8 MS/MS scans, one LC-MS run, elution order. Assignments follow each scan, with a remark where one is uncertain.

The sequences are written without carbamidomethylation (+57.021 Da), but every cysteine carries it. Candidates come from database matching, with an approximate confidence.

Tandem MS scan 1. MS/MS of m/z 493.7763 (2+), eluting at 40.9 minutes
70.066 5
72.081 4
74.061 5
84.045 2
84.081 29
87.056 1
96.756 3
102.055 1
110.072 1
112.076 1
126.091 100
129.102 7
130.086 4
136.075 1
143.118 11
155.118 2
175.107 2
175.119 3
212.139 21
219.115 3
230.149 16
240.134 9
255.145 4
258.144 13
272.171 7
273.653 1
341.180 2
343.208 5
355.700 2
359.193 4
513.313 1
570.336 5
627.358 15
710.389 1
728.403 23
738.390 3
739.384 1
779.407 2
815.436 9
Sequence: TKM[Oxidation]PIPQR
Probability correct: 0.85
Matched peaks: 84.081 [Imm-K-NH3], 212.139 [b2-H2O+], 230.149 [b2+], 74.061 [a1+], 70.066 [Imm-P], 175.119 [y1+], 84.045 [Imm-Q-NH3], 513.313 [y4+]

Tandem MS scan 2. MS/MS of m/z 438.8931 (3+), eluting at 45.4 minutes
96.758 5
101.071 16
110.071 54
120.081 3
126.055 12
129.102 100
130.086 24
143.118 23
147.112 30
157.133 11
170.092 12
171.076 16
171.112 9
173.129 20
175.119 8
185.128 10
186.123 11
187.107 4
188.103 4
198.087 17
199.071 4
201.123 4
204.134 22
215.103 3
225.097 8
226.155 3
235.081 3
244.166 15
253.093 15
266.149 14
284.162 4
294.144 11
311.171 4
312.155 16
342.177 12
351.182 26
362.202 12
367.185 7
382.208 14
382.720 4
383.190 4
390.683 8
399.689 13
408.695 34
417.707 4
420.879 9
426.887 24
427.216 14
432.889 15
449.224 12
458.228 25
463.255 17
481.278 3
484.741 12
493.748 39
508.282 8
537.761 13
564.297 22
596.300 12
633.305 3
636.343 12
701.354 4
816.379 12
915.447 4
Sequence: QSLAVDHTTGTGK
Probability correct: 0.99
Matched peaks: 129.102 [y1-H2O+], 110.071 [Imm-H], 493.748 [y10++], 408.695 [y8++], 147.112 [y1+], 351.182 [y7++], 458.228 [y9++], 130.086 [y1-NH3+], 143.118 [AV-CO internal], 204.134 [y2+], 564.297 [y6+], 173.129 [SL-CO internal], 198.087 [b2-H2O+], 463.255 [y5+], 312.155 [b3-NH3+], 101.071 [a1+], 253.093 [DH internal], 432.889 [p-H2O+++], 382.208 [b4-H2O+], 399.689 [y8-H2O++], 484.741 [y10-H2O++], 816.379 [y8+], 596.300 [b6-H2O+], 449.224 [y9-H2O++], 362.202 [y4+], 342.177 [y7-H2O++], 157.133 [LA-CO internal], 186.123 [y2-H2O+], 185.128 [LA internal], 171.112 [AV internal], 225.097 [DH-CO internal], 367.185 [b7-H2O++], 201.123 [SL internal], 417.707 [b8-H2O++], 188.103 [a2+], 915.447 [y9+], 199.071 [b2-NH3+], 383.190 [b4-NH3+], 187.107 [y2-NH3+], 311.171 [b3-H2O+], 701.354 [y7+], 215.103 [VD internal], 481.278 [b5-H2O+]

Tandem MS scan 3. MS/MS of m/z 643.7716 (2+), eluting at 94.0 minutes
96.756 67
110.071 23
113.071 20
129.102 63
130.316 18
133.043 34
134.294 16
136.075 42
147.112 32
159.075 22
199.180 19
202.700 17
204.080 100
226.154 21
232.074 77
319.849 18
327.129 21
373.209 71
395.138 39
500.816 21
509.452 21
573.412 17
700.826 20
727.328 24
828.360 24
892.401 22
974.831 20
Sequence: CAYFEQDPEK
Probability correct: 0.90
Matched peaks: 204.080 [a2+], 232.074 [b2+], 373.209 [y3+], 129.102 [y1-H2O+], 136.075 [Imm-Y], 395.138 [b3+], 133.043 [a1+], 147.112 [y1+], 727.328 [y6-H2O+], 892.401 [y7+]

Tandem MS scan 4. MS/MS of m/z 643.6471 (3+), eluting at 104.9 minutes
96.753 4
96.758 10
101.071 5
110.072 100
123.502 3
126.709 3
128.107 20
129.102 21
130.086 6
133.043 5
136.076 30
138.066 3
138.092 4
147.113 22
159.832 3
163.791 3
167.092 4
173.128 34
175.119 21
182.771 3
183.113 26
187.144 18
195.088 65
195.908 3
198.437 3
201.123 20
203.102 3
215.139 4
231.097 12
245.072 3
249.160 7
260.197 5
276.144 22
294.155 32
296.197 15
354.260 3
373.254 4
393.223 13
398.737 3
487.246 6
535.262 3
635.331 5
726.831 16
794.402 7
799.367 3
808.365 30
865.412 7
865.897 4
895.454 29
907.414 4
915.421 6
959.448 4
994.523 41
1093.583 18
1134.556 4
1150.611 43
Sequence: VTLYGTCSEEKNESALK
Probability correct: 0.99
Matched peaks: 173.128 [a2+], 136.076 [Imm-Y], 808.365 [y14++], 183.113 [b2-H2O+], 147.113 [y1+], 129.102 [y1-H2O+], 201.123 [b2+], 726.831 [y13++], 296.197 [b3-H2O+], 130.086 [y1-NH3+], 915.421 [y16++], 133.043 [Imm-C(cam)], 260.197 [y2+], 635.331 [b6+], 1134.556 [y10+], 799.367 [y14-H2O++]

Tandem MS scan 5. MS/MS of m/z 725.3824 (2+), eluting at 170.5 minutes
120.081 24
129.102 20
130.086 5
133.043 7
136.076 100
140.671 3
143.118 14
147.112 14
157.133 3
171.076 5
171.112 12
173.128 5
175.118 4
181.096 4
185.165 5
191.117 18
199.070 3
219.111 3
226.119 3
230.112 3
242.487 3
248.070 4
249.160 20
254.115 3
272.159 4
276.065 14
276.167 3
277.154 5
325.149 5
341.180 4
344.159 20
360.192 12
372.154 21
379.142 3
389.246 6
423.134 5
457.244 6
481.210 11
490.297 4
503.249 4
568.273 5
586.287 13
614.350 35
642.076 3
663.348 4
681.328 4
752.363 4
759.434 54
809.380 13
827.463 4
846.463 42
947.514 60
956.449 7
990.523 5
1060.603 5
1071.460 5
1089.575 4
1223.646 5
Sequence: EPYLTSPTATITR
Probability correct: 0.99
Matched peaks: 136.076 [Imm-Y], 947.514 [y9+], 759.434 [y7+], 846.463 [y8+], 372.154 [b3-H2O+], 249.160 [YL-CO internal], 586.287 [b5-H2O+], 389.246 [y3+], 1223.646 [y11+], 277.154 [YL internal], 1060.603 [y10+], 490.297 [y4+], 503.249 [b4+], 175.118 [y1+], 276.167 [y2+]

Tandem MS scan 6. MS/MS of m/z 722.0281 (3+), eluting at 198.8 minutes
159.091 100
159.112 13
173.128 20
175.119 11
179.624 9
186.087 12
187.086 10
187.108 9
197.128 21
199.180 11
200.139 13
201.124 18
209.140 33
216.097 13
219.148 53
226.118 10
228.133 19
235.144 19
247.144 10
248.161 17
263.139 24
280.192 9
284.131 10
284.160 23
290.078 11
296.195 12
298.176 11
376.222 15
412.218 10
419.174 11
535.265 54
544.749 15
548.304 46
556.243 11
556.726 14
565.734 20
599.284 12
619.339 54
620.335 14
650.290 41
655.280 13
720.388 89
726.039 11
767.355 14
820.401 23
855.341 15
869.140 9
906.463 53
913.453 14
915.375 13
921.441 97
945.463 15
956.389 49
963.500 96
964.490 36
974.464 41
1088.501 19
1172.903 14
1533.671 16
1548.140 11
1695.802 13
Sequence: VSDKIECAANLGWTAGTAATK
Probability correct: 0.90
Matched peaks: 159.091 [Imm-W], 963.500 [y10+], 720.388 [y8+], 619.339 [y7+], 906.463 [y9+], 548.304 [y6+], 974.464 [b9+], 1088.501 [b10+], 248.161 [y2+], 544.749 [b10++], 945.463 [y10-H2O+], 159.112 [a2+], 412.218 [b4-H2O+], 187.108 [b2+]

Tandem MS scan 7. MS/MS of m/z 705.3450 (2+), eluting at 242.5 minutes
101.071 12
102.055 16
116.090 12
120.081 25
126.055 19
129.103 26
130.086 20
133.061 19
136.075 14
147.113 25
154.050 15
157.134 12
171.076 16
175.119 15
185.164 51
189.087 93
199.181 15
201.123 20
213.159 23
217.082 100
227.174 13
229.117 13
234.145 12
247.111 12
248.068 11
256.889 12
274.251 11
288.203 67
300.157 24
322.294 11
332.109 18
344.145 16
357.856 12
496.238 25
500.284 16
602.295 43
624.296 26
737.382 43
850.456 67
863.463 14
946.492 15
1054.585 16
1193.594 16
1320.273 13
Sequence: SEDDLLLQDFSK
Probability correct: 0.99
Matched peaks: 217.082 [b2+], 189.087 [a2+], 850.456 [y7+], 737.382 [y6+], 624.296 [y5+], 129.103 [y1-H2O+], 147.113 [y1+], 496.238 [y4+], 120.081 [Imm-F], 130.086 [y1-NH3+], 201.123 [DL-CO internal], 332.109 [b3+], 1193.594 [y10+], 344.145 [DDL internal], 102.055 [Imm-E], 199.181 [LL-CO internal], 227.174 [LL internal], 229.117 [DL internal], 234.145 [y2+], 101.071 [Imm-Q]

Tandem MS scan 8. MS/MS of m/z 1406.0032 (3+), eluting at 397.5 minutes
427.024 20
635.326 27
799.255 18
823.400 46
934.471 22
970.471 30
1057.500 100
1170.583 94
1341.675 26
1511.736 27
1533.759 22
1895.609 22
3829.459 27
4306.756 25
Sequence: SITPYDKQPQWEDITDSTEIIDEGNGILSFSTNQFAR
Probability correct: 0.60
Matched peaks: 1057.500 [y9+], 1170.583 [y10+], 823.400 [y7+], 970.471 [y8+], 635.326 [y5+], 1511.736 [y14+]

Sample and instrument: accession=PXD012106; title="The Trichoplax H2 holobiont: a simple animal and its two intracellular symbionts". Material from Trichoplax sp. H2 was analysed. Experimental condition: material: whole animals. Peptides were produced with trypsin as the protease. These are HCD spectra acquired on Q Exactive.